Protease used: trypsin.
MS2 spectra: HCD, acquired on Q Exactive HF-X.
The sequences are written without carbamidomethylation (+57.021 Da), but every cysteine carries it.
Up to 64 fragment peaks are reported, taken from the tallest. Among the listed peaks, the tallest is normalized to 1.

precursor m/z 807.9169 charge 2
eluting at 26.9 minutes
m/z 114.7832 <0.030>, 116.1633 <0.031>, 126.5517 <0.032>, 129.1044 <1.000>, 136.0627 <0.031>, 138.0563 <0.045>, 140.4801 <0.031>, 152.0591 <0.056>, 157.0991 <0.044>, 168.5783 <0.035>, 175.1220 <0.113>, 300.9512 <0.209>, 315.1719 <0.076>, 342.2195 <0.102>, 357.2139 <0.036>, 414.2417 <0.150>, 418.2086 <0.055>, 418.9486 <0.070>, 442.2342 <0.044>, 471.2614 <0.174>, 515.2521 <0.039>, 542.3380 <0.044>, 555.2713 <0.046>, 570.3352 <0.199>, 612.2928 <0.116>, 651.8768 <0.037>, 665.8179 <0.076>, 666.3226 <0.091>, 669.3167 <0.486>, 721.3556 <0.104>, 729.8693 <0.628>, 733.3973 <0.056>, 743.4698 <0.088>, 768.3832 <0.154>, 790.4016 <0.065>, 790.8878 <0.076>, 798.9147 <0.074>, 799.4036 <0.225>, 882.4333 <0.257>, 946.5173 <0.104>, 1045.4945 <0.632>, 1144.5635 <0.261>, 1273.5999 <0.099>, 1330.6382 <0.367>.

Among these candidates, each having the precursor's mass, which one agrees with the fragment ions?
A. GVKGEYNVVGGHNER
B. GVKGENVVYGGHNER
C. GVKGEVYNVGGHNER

Choice C, GVKGEVYNVGGHNER.

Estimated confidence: very strong, 99%
What each peak is:
129.1044 → a2
157.0991 → b2
175.1220 → y1
315.1719 → KGE internal
342.2195 → b4
414.2417 → VKGE internal
418.2086 → y3
471.2614 → b5
542.3380 → a6
555.2713 → y4
570.3352 → b6
612.2928 → y5
665.8179 → y12^2
666.3226 → y12^2+i
669.3167 → y6
721.3556 → y13-NH3^2
729.8693 → y13^2
733.3973 → b7
768.3832 → y7
798.9147 → precursor-H2O^2
799.4036 → precursor-NH3^2
882.4333 → y8
946.5173 → b9
1045.4945 → y9
1144.5635 → y10
1273.5999 → y11
1330.6382 → y12